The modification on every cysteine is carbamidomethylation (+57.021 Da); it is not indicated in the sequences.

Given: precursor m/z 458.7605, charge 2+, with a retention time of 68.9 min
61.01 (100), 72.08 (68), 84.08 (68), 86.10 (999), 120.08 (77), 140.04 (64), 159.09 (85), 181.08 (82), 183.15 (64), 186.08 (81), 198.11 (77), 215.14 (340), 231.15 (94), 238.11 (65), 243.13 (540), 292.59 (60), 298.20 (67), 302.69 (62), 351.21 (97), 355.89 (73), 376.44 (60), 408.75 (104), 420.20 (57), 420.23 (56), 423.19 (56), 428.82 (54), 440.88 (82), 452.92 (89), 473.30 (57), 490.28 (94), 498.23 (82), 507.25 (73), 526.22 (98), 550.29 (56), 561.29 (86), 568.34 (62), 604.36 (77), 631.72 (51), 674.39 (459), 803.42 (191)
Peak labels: y(4)+ at 561.29; y(5)+ at 674.39; y(6)+ at 803.42; b(2)+ at 243.13; a(2)+ at 215.14; immonium K-NH3 at 84.08; immonium L/I at 86.10; immonium W at 159.09
Shortlist: {"IEIDWIK": 0.85}
Modifications: none
Chemical formula: C44H69N9O12
Share of listed intensity explained: 54%
Protein: NADH:ubiquinone oxidoreductase intermediate-associated protein 30 domain-containing protein (L484_007120, W9RRQ8)

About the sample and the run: The analysed material came from Morus alba. Lyophilized cells washed, phenol protein extraction, methanol/ammonium acetate precipitation, trypsin digestion, C18 cleanup; Agilent 1290 UHPLC with AdvanceBio Peptide mapping column, 3-40% ACN gradient, 6550 iFunnel Q-TOF, Auto MS/MS top 20, label-free. Experimental condition: material: suspension culture cells; extract: total protein, phenol extraction, tryptic digest. Protease for the digest: trypsin. Mass spectrometer 6550 iFunnel Q-TOF LC/MS, fragmentation CID.